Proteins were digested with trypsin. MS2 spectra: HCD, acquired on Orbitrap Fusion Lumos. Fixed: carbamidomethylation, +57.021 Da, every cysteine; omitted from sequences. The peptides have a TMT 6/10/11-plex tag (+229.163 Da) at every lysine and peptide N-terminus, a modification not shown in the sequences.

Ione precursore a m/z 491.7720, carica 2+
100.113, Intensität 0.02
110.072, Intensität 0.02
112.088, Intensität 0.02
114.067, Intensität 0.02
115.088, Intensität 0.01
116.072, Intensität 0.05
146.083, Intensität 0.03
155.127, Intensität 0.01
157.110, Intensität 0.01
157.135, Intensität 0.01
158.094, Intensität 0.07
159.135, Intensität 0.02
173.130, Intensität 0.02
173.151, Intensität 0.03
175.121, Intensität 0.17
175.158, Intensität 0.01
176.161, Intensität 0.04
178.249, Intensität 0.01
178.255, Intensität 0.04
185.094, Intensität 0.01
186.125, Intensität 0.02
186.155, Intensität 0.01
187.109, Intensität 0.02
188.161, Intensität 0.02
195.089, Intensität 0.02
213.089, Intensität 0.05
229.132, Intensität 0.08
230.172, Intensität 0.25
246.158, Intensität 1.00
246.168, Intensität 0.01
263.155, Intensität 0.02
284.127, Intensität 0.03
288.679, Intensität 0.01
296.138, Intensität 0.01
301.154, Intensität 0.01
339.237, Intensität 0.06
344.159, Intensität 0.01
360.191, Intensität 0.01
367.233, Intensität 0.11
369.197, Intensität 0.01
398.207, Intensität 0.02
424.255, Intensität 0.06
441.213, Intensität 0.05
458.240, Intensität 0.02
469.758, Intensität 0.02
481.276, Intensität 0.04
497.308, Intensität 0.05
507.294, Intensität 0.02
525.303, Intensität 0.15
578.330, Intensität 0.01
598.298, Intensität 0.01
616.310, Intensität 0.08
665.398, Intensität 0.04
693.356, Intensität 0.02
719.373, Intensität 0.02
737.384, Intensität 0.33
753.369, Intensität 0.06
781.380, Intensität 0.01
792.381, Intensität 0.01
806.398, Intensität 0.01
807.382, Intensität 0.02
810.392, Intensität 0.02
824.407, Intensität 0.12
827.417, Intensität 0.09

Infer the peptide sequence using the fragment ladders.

Precursor: m/z 491.7720; charge: 2+; neutral mass: 981.529 Da.

From a start of water plus a proton (19.018), the y ions read from the C-terminal end:
y1 175.121: +156.103 = R
y2 246.158: +71.037 = A
y4 458.240: +212.082 = a gap, perhaps D + P
y6 616.310: +158.070 = a gap, perhaps A + S, or G + T
Final y -> MH+: 366.23 = H with the terminal +229.16

The b series is read from the N-terminus and starts from a proton (1.007):
b1 367.233: +366.226 = H with the terminal +229.16
b2 424.255: +57.022 = G
b3 525.303: +101.048 = T
b5 737.384: +212.081 = a gap, perhaps D + P
From: last b ion; to: whole peptide (MH+ - H2O); difference: 227.14 = a gap, perhaps A + R, or L/I + N, or Q + V

Together the steps give HGT[gap 212.081]AR, with each open stretch written as its mass.

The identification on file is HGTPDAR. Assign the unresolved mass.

212.081 Da is PD, whose residues add up to 212.080.
Its calculated mass is 981.519 Da, and the precursor gives 981.529.

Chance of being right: 0.95
Peaks accounted for: 175.121 -> y1, 246.158 -> y2, 458.240 -> y4, 616.310 -> y6, 367.233 -> b1, 424.255 -> b2, 525.303 -> b3, 737.384 -> b5, 369.197 -> b5^2, 157.110 -> y1-H2O, 158.094 -> y1-NH3, 229.132 -> y2-NH3, 344.159 -> y3-NH3, 441.213 -> y4-NH3, 598.298 -> y6-H2O, 507.294 -> b3-H2O, 719.373 -> b5-H2O, 360.191 -> b5-H2O^2, 339.237 -> a1, 497.308 -> a3, 185.094 -> internal PD-CO, 213.089 -> internal PD, 284.127 -> internal PDA, 110.072 -> imm H, 112.088 -> imm R-NH3, 230.172 -> whole tag